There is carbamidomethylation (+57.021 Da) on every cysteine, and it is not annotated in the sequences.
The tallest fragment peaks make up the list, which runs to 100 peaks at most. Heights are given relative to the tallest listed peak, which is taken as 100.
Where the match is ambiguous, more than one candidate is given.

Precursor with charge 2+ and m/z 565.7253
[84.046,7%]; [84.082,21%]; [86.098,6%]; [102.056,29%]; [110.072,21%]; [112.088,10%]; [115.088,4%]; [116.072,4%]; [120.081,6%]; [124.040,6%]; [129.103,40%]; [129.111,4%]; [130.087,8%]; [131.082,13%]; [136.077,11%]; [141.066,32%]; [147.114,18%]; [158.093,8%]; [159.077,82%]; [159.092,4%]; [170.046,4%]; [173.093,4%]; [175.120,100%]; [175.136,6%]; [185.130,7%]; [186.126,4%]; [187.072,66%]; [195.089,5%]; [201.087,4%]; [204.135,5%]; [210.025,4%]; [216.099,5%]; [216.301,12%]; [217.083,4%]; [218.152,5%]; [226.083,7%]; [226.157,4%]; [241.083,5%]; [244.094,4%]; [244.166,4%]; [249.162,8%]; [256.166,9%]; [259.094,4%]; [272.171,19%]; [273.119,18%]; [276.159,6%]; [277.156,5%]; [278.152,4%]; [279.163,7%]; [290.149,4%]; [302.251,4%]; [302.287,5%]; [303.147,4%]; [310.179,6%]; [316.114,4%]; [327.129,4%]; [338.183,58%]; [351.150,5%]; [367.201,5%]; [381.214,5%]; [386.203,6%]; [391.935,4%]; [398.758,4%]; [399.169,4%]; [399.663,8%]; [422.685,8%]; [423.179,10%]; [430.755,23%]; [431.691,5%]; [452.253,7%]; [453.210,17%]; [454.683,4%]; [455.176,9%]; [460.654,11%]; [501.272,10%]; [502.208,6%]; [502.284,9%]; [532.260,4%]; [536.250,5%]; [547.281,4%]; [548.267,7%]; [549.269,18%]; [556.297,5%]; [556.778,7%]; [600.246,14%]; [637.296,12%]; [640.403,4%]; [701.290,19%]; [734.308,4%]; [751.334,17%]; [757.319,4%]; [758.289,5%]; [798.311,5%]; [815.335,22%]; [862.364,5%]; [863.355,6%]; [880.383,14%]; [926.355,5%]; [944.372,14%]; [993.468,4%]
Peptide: GEENTM[+15.9949]DYR (99%)
Modified residues: oxidation on M6
Formula: C44H67N13O20S
Precursor mass error: +1.3 ppm
Backbone bonds with an ion: 7 of 8
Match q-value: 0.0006
Protein: inorganic diphosphatase (IPY, D7FKG7)
Position in protein: 61-69
Organism: Ectocarpus siliculosus
Precursor neutral mass: 1129.436 Da
Matched peaks: 84.046 imm. E-H2O; 102.056 imm. E; 112.088 imm. R-NH3; 136.077 imm. Y; 158.093 y1-NH3; 159.077 a2; 175.120 y1; 187.072 b2; 316.114 b3; 338.183 y2; 351.150 y5 2+; 399.169 y6-H2O 2+; 399.663 y6-NH3 2+; 453.210 y3; 536.250 y4-CH4SO; 600.246 y4; 637.296 y5-CH4SO; 701.290 y5; 751.334 y6-CH4SO; 798.311 y6-NH3; 815.335 y6; 880.383 y7-CH4SO; 944.372 y7

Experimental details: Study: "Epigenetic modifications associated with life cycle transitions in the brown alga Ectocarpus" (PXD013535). The sample material stems from Ectocarpus siliculosus. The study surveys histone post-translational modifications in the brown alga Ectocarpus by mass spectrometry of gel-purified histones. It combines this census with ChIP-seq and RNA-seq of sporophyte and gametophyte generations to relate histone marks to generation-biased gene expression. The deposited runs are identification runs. Histones acid-extracted from isolated nuclei, TCA-precipitated, separated on 14% SDS-PAGE; bands excised and digested with trypsin/LysC (or chymotrypsin, ArgC, elastase); nanoLC-MS/MS on Q Exactive HF-X or TripleTOF 6600, Mascot search. Experimental condition: strain: Ec32; material: histones from isolated nuclei; extract: acid-extracted histones, SDS-PAGE gel band, protease digest. Proteins were digested with trypsin. How were the spectra acquired? On Q Exactive HF-X, using HCD.